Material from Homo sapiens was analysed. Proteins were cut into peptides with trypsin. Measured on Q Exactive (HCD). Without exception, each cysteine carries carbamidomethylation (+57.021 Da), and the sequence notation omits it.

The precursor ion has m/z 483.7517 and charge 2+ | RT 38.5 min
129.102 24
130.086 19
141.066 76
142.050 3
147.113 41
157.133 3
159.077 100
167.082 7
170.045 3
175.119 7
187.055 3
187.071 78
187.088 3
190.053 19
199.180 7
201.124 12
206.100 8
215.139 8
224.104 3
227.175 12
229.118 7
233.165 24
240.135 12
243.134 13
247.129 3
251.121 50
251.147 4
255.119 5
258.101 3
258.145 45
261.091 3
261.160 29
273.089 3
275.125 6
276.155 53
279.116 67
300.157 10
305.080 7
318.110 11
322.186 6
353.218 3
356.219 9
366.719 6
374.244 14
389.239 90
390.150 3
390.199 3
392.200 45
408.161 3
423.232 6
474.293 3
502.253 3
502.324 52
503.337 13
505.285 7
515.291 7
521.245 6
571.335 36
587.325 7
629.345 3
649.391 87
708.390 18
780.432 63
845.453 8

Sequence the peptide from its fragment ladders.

The neutral mass is 965.489 Da for the 2+ precursor at m/z 483.7517.

y series read C-terminus first; origin at water plus a proton (19.018):
y1 147.113: +128.095 = K
y2 276.155: +129.042 = E
y3 389.239: +113.084 = L/I
y4 502.324: +113.085 = L/I
y5 649.391: +147.067 = F
y6 780.432: +131.041 = M
Taking the last y ion from MH+ leaves 186.06 = a mass that would fit W, or A + D, or E + G

The b-ion series, read from the N-terminus, with a start of 1.007 (one proton):
b ion 187.071: +186.064 = a mass that would fit W, or A + D, or E + G
b ion 318.110: +131.039 = M

Together the steps give {186.064}MFLLEK, with each open stretch written as its mass. Leu and Ile weigh the same, so both are written L.

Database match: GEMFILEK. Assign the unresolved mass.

186.064 Da is GE, whose residues add up to 186.064.
Calculated mass 965.489 Da; observed 965.489 Da.

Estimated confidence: 0.99
Peaks accounted for: y1-H2O 129.10; y1-NH3 130.09; y1 147.11; a2 159.08; b2 187.07; int IL-CO 199.18; int LE-CO 215.14; int IL 227.18; int FI-CO 233.17; int LE 243.13; int MF-CO 251.12; y2-H2O 258.15; int EM 261.09; int FI 261.16; y2 276.16; int MF 279.12; b3 318.11; int ILE 356.22; int FIL 374.24; y3 389.24; int EMF-H2O 390.15; int MFI 392.20; int EMF 408.16; y4 502.32; int MFIL 505.29; int EMFI 521.25; y5 649.39; y6 780.43